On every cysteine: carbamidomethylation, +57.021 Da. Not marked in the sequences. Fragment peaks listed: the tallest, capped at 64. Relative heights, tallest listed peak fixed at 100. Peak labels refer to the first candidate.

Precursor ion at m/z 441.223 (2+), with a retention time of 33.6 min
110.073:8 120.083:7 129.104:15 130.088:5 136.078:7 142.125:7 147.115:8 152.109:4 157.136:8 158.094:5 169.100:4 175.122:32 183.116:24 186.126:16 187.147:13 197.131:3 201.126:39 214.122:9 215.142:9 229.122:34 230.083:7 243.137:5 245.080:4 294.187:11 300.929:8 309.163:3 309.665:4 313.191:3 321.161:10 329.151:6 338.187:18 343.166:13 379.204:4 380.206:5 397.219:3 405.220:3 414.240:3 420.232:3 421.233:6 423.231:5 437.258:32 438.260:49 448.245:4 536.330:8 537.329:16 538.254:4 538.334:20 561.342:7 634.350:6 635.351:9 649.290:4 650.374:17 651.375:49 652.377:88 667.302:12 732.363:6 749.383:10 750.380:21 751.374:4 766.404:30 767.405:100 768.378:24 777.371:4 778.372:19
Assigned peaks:
- 120.083: imm(F)
- 129.104: y1-H2O+
- 130.088: y1-NH3+
- 147.115: y1+
- 187.147: a2+
- 197.131: b2-H2O+
- 215.142: b2+
- 294.187: y2+
- 405.220: y3-H2O+
- 423.231: y3+
- 538.254: y4+
- 649.290: y5-H2O+
- 667.302: y5+
Call: LTEDEFK - probable, 90%
Calculated monoisotopic mass: 880.4178 Da | Share of listed intensity explained: 11% | Cleavages seen: 5 of 6 | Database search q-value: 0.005 | Measured neutral mass: 880.431 Da | Order taken from the database: L1-T2
Apparently also in the isolation window: LDNVVYR/2 at m/z 439.75, with y1+ 175.122, b2+ 229.122, y2+ 338.187, b3+ 343.166, y3+ 437.258, y4+ 536.330, y5+ 650.374

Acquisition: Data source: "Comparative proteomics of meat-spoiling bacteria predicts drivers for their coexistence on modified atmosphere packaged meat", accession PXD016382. Recorded for this sample: material: bacterial cells; medium: meat simulation medium; time: exponential growth phase. Cleavage enzyme: trypsin. Spectra from Q Exactive HF-X, fragmentation method HCD.